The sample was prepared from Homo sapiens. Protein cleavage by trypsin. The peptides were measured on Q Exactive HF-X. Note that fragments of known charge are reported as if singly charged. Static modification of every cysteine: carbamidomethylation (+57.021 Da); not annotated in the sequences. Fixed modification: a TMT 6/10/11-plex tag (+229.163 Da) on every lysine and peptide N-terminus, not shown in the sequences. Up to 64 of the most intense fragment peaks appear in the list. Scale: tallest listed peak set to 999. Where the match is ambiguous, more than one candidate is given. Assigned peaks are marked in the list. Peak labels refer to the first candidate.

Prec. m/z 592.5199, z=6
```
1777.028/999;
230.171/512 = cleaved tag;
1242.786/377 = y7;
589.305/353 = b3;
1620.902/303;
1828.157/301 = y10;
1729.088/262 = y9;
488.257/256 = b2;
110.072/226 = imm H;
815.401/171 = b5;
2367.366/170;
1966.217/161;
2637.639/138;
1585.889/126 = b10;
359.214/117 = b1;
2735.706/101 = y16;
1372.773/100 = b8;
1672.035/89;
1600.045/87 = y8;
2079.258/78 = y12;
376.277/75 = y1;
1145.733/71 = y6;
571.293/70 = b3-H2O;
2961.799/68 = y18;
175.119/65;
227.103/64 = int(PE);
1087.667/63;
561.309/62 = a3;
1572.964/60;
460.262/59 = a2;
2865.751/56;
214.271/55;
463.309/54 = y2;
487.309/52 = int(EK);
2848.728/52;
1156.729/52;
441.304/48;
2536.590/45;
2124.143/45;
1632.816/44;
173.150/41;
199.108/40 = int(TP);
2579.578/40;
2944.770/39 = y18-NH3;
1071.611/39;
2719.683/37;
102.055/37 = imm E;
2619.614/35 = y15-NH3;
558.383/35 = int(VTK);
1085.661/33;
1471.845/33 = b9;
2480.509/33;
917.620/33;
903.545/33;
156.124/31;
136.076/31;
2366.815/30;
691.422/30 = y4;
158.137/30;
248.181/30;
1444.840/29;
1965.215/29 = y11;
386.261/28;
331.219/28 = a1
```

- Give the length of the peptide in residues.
  The peptide has 21 residues.

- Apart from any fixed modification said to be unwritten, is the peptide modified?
  No reportable modification.

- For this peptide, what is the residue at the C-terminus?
  K, that is, lysine.

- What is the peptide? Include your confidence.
  EETPEVTKVNHVEKPPKVESK [almost certain]

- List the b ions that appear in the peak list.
  b1, b2, b3, b5, b8, b9 and b10.

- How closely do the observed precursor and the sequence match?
  -1.0 ppm, based on a calculated m/z of 592.5205.

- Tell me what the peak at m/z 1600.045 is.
  The m/z 1600.045 peak is y8, meaning the last 8 residues (KPPKVESK), charge 1+.